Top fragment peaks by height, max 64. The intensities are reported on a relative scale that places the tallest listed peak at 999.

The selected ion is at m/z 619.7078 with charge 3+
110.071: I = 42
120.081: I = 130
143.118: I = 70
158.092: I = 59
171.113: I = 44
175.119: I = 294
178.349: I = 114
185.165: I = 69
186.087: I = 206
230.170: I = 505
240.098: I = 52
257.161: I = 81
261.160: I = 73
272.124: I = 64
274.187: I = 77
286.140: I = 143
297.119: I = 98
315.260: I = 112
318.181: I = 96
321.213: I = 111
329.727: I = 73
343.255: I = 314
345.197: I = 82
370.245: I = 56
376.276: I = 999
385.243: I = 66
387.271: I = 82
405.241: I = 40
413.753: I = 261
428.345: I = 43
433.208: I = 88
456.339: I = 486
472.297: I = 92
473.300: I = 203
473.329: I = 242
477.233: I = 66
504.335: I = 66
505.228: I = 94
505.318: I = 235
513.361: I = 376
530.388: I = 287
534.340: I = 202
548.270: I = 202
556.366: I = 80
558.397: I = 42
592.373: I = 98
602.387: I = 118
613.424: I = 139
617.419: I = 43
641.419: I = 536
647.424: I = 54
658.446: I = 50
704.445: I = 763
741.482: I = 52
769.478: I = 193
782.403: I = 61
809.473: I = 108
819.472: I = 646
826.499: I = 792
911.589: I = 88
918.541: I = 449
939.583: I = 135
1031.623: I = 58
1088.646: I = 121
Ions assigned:
175.12	y1+ +R
274.19	y2+ +V
387.27	y3+ +L
534.34	y4+ +F
647.42	y5+ +L
704.45	y6+ +G
819.47	y7+ +D
918.54	y8+ +V
1031.62	y9+ +L
1088.65	y10+ +G
343.26	b1+ +[TMT6plex]-L
456.34	b2+ +I
513.36	b3+ +G
641.42	b4+ +Q
769.48	b5+ +Q
826.50	b6+ +G
939.58	b7+ +L
158.09	y1-NH3+
257.16	y2-NH3+
370.25	y3-NH3+
809.47	b6-NH3+
315.26	a1+
428.35	a2+
613.42	a4+
741.48	a5+
911.59	a7+
143.12	internal IG-CO
171.11	internal IG
186.09	internal GQ
261.16	internal LF
272.12	internal VDG
286.14	internal DGL
318.18	internal GLF
433.21	internal DGLF
120.08	immonium F
230.17	intact tag
ID: [TMT6plex]-LIGQQGLVDGLFLVR
Confidence: 99%
PTMs: a TMT 6/10/11-plex tag on the N-terminus
Chemical formula: C83[13C]4H146N21[15N]O22
Monoisotopic mass: 1856.1087 Da
Precursor mass error: -3.8 ppm
Explained intensity: 66%
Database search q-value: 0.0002
Protein: Growth factor receptor-bound protein 7 (GRB7, Q14451)
Residues the ladder does not order: none

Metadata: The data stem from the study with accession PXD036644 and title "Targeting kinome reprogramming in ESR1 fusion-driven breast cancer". The study covers Homo sapiens and Mus musculus. The study profiles proteome, phosphoproteome and enriched kinome of estrogen receptor-positive breast cancer patient-derived xenograft tumors, including ESR1 fusion-driven models, to find kinase reprogramming that could be targeted. Tumors were compared in multiplexed TMT experiments with deep fractionation and by targeted kinobead assays. Sample conditions: material: patient-derived xenograft tumor; clinical group: ER-positive breast cancer; fraction: 04. Protease: trypsin. Recorded with HCD fragmentation (instrument: LTQ Orbitrap).